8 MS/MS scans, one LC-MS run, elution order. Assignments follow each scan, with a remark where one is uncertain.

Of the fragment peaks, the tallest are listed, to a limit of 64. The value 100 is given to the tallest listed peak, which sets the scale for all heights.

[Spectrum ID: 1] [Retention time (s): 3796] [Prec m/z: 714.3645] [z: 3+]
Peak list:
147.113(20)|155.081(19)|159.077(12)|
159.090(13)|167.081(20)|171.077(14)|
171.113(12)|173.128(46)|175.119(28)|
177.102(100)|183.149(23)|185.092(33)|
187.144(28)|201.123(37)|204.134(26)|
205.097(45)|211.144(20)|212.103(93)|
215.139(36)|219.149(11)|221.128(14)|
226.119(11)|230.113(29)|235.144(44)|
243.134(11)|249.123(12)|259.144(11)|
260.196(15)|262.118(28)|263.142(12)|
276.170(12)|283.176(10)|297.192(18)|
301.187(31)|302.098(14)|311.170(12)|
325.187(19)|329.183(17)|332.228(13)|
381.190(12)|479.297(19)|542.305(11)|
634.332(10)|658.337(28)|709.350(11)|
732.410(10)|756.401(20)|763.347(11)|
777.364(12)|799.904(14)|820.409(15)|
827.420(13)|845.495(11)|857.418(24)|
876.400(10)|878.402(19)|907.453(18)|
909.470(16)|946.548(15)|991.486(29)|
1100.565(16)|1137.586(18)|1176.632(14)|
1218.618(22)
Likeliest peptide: GTAVVN[+0.9840]GEFKDLSLDDFKGK [0.98]
Chemical formula: C95H149N23O33
Calculated mass: 2140.0688 Da
Explained intensity: 28%
Fragment annotation:
- y1, 147.11
- b2, 159.08
- y2, 204.13
- b3-H2O, 212.10
- b3, 230.11
- a4, 301.19
- N[+0.9840]GE internal, 302.10
- b4-H2O, 311.17
- b4, 329.18
- y3, 332.23
- y4, 479.30
- y6, 709.35
- y14^2+, 799.90
- y15^2+, 857.42
- b9, 876.40
- y8, 909.47
- y10, 1137.59

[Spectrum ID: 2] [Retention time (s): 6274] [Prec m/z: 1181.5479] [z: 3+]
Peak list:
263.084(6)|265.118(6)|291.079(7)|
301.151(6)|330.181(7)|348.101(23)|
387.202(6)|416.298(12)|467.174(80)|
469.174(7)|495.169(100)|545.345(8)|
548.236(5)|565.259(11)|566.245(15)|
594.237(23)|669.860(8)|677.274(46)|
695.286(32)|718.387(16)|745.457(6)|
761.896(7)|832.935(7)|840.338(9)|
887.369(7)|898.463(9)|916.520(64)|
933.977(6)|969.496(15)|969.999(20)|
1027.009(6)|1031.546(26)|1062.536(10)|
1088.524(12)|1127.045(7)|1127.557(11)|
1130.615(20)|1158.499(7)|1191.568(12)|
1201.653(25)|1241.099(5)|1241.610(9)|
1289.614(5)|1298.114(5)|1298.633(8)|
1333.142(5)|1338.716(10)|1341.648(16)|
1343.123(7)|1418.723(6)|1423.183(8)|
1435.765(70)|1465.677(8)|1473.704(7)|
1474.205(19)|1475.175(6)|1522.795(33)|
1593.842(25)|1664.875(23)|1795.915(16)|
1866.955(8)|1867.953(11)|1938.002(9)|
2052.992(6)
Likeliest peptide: DC[+57.0215]M[+15.9949]LTNPELLKVFSKLMSVC[+57.0215]VMFTNC[+57.0215]MQK picked at isotope +2 [0.15] or DC[+57.0215]M[+15.9949]LTNPELLKVFSKLMSVC[+57.0215]VMFTN[+0.9840]C[+57.0215]MQK picked at isotope +1 [0.10] or DC[+57.0215]MLTNPELLKVFSKLM[+15.9949]SVC[+57.0215]VMFTNC[+57.0215]MQK picked at isotope +2 [0.10]
Fragment annotation, assuming the first:
- y4-H2O, 548.24
- y4, 566.25
- b18^2+, 1062.54
- y9, 1158.50
- b21^2+, 1241.61
- b22-H2O^2+, 1298.11
- b22-NH3^2+, 1298.63

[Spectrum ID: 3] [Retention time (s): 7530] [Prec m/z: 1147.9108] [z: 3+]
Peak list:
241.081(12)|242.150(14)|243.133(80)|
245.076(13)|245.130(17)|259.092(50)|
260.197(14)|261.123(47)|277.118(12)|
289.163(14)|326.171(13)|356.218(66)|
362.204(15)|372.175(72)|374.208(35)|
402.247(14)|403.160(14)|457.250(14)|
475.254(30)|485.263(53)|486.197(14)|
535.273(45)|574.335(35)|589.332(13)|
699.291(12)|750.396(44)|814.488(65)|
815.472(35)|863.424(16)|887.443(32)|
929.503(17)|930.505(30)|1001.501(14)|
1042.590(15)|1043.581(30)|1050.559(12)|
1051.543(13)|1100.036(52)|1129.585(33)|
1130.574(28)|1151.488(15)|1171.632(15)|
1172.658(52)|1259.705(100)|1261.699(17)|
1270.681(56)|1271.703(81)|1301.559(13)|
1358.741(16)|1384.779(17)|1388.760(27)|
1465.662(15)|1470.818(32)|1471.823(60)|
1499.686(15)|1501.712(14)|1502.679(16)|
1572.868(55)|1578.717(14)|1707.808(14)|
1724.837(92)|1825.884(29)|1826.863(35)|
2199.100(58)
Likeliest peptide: LLEELEDTWLPYLTPKDDEFYQQWQLK picked at isotope +1 [0.90]
Chemical formula: C162H234N34O49
Calculated mass: 3439.6864 Da
Explained intensity: 29%
Fragment annotation:
- y2, 260.20
- b3, 356.22
- LEE internal, 372.18
- LPY internal, 374.21
- DTW internal, 403.16
- PYLT internal, 475.25
- b4, 485.26
- y4, 574.34
- y17^2+, 1100.04
- y11, 1499.69
- y13-NH3, 1707.81
- y13, 1724.84
- y14, 1825.88
- y17, 2199.10

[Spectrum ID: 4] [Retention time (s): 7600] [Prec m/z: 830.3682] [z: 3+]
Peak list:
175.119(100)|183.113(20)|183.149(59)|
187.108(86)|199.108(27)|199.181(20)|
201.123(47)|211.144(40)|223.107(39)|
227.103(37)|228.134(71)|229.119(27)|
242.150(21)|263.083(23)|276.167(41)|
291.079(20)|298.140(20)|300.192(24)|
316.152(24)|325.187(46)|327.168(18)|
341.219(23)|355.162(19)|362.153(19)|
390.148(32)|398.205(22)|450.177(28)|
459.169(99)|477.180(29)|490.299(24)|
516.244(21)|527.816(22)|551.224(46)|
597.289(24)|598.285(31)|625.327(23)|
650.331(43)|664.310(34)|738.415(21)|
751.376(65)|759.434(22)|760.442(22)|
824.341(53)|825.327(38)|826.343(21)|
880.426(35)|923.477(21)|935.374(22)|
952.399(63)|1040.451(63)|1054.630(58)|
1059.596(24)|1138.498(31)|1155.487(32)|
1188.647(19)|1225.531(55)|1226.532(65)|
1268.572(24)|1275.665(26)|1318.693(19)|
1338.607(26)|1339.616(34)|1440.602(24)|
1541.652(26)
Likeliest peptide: C[+39.9949]FVSFPLNTGDLDC[+57.0215]ETC[+57.0215]TITR [0.75]
Fragment annotation:
- y1, 175.12
- a2, 263.08
- y2, 276.17
- b2, 291.08
- PLN internal, 325.19
- a3, 362.15
- b3, 390.15
- b4-H2O, 459.17
- b4, 477.18
- y4, 490.30
- PLNTGD internal, 598.29
- y5, 650.33
- y6, 751.38
- y7, 880.43
- y8, 1040.45
- y9, 1155.49
- y10, 1268.57
- y12, 1440.60
- y13, 1541.65

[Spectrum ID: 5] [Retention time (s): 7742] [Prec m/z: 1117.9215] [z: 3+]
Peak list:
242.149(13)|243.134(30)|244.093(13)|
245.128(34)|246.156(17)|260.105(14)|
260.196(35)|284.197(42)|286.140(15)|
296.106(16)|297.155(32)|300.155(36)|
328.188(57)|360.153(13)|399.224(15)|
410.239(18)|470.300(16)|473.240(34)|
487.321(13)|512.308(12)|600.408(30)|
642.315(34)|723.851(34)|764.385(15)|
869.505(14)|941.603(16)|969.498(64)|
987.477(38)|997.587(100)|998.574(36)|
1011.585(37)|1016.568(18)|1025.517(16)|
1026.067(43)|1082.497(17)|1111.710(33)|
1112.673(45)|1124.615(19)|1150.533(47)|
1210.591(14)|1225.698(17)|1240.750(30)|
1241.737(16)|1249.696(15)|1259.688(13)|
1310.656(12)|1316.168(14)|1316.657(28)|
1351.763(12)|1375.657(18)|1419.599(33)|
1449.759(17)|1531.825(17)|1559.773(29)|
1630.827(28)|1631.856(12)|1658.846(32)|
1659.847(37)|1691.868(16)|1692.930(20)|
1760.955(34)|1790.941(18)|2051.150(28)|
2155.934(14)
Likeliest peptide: AVELDSESRYPQALVC[+57.0215]YQEGIDLLLQVLK picked at isotope +2 [0.90]
Chemical formula: C149H241N37O48S
Calculated mass: 3348.7275 Da
Explained intensity: 38%
Fragment annotation:
- y2, 260.20
- ALV internal, 284.20
- GID internal, 286.14
- PQA internal, 297.16
- b3, 300.16
- GIDL internal, 399.22
- PQAL internal, 410.24
- y4-NH3, 470.30
- y4, 487.32
- y5, 600.41
- b13^2+, 723.85
- y8, 941.60
- b9, 987.48
- y10, 1111.71
- b10, 1150.53
- y11, 1240.75
- y12-NH3, 1351.76
- b12, 1375.66
- b14, 1559.77
- y28-H2O^2+, 1630.83
- b15, 1658.85
- b15 isotope, 1659.85
- y15, 1790.94

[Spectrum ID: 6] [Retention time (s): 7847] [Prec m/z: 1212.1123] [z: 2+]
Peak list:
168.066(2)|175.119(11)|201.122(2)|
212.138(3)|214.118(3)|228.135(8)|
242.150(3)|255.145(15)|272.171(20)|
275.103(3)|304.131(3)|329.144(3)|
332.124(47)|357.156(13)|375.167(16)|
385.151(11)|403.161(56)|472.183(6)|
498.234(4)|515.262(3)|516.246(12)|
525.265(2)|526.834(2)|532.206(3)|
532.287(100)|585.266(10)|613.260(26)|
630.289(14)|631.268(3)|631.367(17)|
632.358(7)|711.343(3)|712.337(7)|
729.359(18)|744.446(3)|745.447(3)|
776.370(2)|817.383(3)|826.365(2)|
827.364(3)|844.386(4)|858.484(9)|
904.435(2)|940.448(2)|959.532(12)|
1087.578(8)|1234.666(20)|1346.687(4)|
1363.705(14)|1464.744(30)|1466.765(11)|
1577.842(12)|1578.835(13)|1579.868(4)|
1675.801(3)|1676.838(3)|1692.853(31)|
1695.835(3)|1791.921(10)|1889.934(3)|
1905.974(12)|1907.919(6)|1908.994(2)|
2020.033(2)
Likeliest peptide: no confident match

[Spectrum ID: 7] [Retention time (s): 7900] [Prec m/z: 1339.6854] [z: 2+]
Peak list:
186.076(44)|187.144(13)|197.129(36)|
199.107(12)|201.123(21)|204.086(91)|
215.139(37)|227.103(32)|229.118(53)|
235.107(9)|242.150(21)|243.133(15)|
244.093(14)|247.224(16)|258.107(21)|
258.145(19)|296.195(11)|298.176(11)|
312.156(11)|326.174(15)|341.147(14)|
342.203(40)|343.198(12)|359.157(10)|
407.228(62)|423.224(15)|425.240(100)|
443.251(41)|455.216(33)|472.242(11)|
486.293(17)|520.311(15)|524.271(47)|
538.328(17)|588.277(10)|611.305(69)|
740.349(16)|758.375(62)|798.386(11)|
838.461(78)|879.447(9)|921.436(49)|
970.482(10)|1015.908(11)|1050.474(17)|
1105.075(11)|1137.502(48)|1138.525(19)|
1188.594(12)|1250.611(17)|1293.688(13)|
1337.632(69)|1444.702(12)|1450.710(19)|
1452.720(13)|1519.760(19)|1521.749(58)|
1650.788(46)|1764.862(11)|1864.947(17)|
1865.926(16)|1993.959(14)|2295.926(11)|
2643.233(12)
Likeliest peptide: EVLTLQETLEALSLSEYFSTFEK picked at isotope +1 [0.98]
Chemical formula: C122H189N25O42
Calculated mass: 2676.3422 Da
Explained intensity: 58%
Fragment annotation:
- LT-CO internal, 187.14
- LT-H2O internal, 197.13
- a2, 201.12
- LT internal, 215.14
- b2, 229.12
- FS internal, 235.11
- LQ internal, 242.15
- LE internal, 243.13
- QE internal, 258.11
- y2-H2O, 258.15
- QET-H2O internal, 341.15
- b3, 342.20
- TLQ internal, 343.20
- QET internal, 359.16
- y3, 423.22
- b4-H2O, 425.24
- b4, 443.25
- TLQE internal, 472.24
- y4, 524.27
- b5-H2O, 538.33
- y5, 611.31
- y6, 758.38
- y7, 921.44
- y8, 1050.47
- y9, 1137.50
- y11, 1337.63
- y12, 1450.71
- y13, 1521.75
- y14, 1650.79
- y17, 1993.96

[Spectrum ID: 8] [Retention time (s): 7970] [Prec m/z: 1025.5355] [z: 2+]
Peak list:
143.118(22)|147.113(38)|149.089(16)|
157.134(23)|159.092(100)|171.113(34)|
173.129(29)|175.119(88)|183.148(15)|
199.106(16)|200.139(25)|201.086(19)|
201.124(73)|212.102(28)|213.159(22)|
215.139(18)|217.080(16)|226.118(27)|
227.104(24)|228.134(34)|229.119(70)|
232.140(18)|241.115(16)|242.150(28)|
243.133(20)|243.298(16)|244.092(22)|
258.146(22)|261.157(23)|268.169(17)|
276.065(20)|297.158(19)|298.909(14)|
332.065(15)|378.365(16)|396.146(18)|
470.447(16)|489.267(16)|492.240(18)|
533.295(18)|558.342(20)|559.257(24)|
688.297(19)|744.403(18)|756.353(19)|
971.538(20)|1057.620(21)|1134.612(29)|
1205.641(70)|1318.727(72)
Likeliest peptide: GLDLEMAIAYWNLVLNGR picked at isotope +2 [0.80]
Fragment annotation:
- a2, 143.12
- immonium W, 159.09
- b2, 171.11
- y1, 175.12
- y2, 232.14
- a3, 258.15
- y5, 558.34
- y8, 971.54
- y9, 1134.61
- y10, 1205.64
- y11, 1318.73

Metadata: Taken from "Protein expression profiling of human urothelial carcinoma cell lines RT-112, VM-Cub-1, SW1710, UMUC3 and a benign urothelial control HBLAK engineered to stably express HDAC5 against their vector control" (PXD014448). The analysed material came from Homo sapiens. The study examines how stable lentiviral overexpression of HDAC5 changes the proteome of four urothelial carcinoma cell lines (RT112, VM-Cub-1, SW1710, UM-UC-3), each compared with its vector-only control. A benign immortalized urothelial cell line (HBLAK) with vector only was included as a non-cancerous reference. Sample details: strain: UM-UC-3; material: cultured cells; genotype: empty vector control; health: urothelial carcinoma; medium: DMEM GlutaMAX with 10% fetal calf serum. enzyme=trypsin. MS instrument: Q Exactive | fragmentation: HCD.